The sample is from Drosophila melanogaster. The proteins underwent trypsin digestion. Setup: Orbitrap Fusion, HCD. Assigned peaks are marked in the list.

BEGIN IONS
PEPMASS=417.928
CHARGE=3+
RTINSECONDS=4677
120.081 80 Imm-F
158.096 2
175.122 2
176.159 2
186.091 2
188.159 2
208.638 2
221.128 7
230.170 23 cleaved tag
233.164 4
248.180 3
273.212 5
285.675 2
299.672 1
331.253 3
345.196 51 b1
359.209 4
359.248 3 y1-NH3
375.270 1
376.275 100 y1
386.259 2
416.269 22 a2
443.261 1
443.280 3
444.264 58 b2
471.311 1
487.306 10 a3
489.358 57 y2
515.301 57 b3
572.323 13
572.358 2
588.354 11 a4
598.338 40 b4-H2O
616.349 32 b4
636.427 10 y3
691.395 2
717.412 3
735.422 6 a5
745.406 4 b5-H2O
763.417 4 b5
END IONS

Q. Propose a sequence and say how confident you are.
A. (tmt)-DVATFLK(tmt)
Probability: 0.99
Not ruled out: nothing close

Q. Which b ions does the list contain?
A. b1, b2, b3, b4 and b5.

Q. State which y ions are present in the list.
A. y1, y2 and y3.